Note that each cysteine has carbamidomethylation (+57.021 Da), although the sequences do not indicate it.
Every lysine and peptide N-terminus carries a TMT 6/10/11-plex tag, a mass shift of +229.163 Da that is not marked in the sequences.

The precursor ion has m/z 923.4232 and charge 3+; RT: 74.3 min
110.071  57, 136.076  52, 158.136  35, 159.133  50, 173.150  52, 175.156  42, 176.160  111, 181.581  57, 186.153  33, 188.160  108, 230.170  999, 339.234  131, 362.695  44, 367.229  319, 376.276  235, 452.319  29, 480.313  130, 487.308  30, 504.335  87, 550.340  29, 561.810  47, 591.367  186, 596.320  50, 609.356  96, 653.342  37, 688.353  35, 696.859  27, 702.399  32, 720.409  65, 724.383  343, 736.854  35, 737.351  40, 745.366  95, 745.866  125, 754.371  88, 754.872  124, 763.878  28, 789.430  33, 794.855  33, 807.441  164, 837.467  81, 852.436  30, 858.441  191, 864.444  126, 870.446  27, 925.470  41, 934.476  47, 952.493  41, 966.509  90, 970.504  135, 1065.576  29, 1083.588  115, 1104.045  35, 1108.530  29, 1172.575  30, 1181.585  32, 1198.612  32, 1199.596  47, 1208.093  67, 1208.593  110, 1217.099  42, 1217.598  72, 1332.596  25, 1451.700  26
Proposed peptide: HLEDLERS[+79.9663]NS[+79.9663]DIYSESQK 60%; alternatively HLEDLERS[+79.9663]NSDIYS[+79.9663]ESQK 35%
Source protein: Glideosome-associated protein 45 (GAP45, Q8I5I8)
Protein positions: 94-111
Protein's organism: Plasmodium falciparum
Neutral mass: 2767.248 Da
Labelled peaks for the first candidate:
mz,ion
230.170,intact tag
724.383,b4
367.229,b1
376.276,y1
591.367,y3
807.441,y5
970.504,y6
339.234,a1
480.313,b2
1083.588,y7
609.356,b3
966.509,b6
504.335,y2
837.467,b5
720.409,y4
110.071,immonium H
136.076,immonium Y
596.320,b8-H3PO4++
561.810,b7++
362.695,b4++
952.493,y6-H2O
653.342,b9-H3PO4++
789.430,y5-H2O
1181.585,y8-NH3
702.399,y4-H2O
1198.612,y8
487.308,y2-NH3
1065.576,y7-H2O
452.319,a2

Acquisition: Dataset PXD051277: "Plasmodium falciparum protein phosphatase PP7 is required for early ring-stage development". The sample was taken from Plasmodium falciparum 3D7. Sample conditions: strain: 3D7 DiCre PP7-HA:loxP; material: schizonts (saponin-lysed parasite pellet); medium: RPMI 1640 with Albumax II in human erythrocytes; extract: SMOAC phosphopeptide enrichment, basic reversed-phase fractionation; tmt channels: vehicle (DMSO) vs rapamycin-induced PP7 disruption, 5 each; fraction: fraction 4. The sample was digested using trypsin. Instrument = Orbitrap Eclipse; fragmentation = HCD.